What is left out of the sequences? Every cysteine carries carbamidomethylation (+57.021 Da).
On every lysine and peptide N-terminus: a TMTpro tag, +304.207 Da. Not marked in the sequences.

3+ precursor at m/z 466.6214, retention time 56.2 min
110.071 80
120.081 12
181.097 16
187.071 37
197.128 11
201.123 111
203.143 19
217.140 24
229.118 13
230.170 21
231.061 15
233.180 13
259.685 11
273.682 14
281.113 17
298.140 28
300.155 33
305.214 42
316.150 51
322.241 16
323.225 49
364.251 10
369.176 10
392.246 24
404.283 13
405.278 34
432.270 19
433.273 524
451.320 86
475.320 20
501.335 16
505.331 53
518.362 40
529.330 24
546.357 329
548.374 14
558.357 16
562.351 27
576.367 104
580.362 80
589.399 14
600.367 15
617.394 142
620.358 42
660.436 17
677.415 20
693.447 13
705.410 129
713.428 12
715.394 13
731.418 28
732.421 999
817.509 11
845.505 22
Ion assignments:
* 451.320 = y1
* 580.362 = y2
* 693.447 = y3
* 392.246 = b1
* 505.331 = b2
* 576.367 = b3
* 705.410 = b4
* 562.351 = y2-H2O
* 558.357 = b3-H2O
* 364.251 = a1
* 548.374 = a3
* 677.415 = a4
* 305.214 = cleaved tag
Interpretation: SLAEIEK (80%); or SLAELEK (15%)

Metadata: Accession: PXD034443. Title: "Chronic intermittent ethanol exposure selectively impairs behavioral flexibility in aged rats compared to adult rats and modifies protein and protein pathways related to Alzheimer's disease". Sampled organism(s): Rattus norvegicus. Proteins were cut into peptides with trypsin. The experiment used Q Exactive HF as its mass spectrometer.